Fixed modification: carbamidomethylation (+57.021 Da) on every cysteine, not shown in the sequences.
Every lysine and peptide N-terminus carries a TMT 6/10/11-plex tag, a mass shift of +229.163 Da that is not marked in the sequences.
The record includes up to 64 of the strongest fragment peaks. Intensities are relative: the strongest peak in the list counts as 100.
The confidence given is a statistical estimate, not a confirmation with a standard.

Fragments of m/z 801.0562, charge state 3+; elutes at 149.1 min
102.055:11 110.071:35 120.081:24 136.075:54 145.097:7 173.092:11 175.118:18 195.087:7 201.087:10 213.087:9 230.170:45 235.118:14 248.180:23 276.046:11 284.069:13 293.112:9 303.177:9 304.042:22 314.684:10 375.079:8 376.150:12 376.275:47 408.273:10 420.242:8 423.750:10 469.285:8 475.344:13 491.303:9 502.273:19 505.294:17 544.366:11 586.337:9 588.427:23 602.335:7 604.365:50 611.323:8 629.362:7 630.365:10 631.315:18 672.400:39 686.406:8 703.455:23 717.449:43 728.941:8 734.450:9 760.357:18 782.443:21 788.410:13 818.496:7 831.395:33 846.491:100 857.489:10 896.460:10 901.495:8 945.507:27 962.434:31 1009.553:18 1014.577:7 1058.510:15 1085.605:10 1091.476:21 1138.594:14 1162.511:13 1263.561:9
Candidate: GFAVLEYETAEMAEEAQQR - 99%
PTMs: only the fixed ones; Precursor mass error: -0.1 ppm; Explained intensity: 52%; Cleavages seen: 15 of 18; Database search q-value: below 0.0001; Order not fixed by the main ion series: G1-A3, A16-Q17
Peak labels:
102.055 11 imm(E)
110.071 35 unknown
120.081 24 imm(F)
136.075 54 imm(Y)
145.097 7 internal TA-CO
173.092 11 internal TA
175.118 18 y1
195.087 7 unknown
201.087 10 internal AE
213.087 9 unknown
230.170 45 tag ion
235.118 14 unknown
248.180 23 unknown
276.046 11 unknown
284.069 13 unknown
293.112 9 internal EY
303.177 9 y2
304.042 22 unknown
314.684 10 unknown
375.079 8 unknown
376.150 12 unknown
376.275 47 unknown
408.273 10 unknown
420.242 8 unknown
423.750 10 unknown
469.285 8 unknown
475.344 13 unknown
491.303 9 unknown
502.273 19 y4
505.294 17 b3
544.366 11 unknown
586.337 9 unknown
588.427 23 unknown
602.335 7 unknown
604.365 50 b4
611.323 8 unknown
629.362 7 unknown
630.365 10 unknown
631.315 18 y5
672.400 39 unknown
686.406 8 unknown
703.455 23 unknown
717.449 43 b5
728.941 8 unknown
734.450 9 unknown
760.357 18 y6
782.443 21 unknown
788.410 13 unknown
818.496 7 a6
831.395 33 y7
846.491 100 b6
857.489 10 unknown
896.460 10 unknown
901.495 8 unknown
945.507 27 unknown
962.434 31 y8
1009.553 18 b7
1014.577 7 unknown
1058.510 15 unknown
1085.605 10 unknown
1091.476 21 y9
1138.594 14 b8
1162.511 13 y10
1263.561 9 y11

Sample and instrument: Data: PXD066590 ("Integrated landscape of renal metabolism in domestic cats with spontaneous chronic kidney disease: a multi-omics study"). In terms of species, the sample is from Felis catus. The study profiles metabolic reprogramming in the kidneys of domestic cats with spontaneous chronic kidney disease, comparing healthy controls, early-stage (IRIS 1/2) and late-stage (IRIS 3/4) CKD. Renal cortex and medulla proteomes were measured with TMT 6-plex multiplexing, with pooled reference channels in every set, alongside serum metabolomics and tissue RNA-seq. The protease here was trypsin. The mass spectrometer used for acquisition was Orbitrap Fusion Lumos.